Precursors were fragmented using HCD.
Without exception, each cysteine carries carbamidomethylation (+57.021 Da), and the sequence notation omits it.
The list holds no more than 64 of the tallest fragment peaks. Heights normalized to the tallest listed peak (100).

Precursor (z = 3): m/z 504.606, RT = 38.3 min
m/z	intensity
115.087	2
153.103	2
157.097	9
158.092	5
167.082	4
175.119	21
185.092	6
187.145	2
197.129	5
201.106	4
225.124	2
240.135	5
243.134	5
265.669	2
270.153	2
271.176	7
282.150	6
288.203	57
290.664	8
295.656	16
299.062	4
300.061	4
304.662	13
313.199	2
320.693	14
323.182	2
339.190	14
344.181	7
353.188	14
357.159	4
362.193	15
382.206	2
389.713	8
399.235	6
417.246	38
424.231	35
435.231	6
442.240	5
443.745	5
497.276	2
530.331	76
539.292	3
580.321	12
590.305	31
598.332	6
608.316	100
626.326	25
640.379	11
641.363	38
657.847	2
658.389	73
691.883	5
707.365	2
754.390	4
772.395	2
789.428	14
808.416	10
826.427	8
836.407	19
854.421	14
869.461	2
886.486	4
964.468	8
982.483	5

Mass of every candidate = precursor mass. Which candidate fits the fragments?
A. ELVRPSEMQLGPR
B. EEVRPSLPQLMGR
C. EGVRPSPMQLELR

EGVRPSPMQLELR (C). The matched b and y ions number 3 for A, 2 for B and 17 for C.

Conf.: 0.99
Ion assignments: {"b6-H2O": 608.316, "y4": 530.331, "y5": 658.389, "y2": 288.203, "y3": 417.246, "y5-NH3": 641.363, "b4-H2O": 424.231, "b6": 626.326, "y1": 175.119, "b8-H2O": 836.407, "b7(2+)": 362.193, "b8": 854.421, "y5-H2O(2+)": 320.693, "y6": 789.428, "b7-H2O(2+)": 353.188, "b6-H2O(2+)": 304.662, "y5-H2O": 640.379, "internal-GV": 157.097, "a8": 826.427, "b9-H2O": 964.468, "y2-NH3": 271.176, "a6": 598.332, "y3-H2O": 399.235, "y7-NH3(2+)": 435.231, "internal-PS": 185.092, "b9": 982.483, "b4": 442.240, "y12(2+)": 691.883, "y7(2+)": 443.745, "internal-LE": 243.134, "y1-NH3": 158.092, "internal-PMQ": 357.159, "y7": 886.486, "internal-PS-H2O": 167.082, "b5": 539.292, "internal-GVR": 313.199, "internal-LE-H2O": 225.124, "y7-NH3": 869.461, "y4(2+)": 265.669, "b5(2+)": 270.153}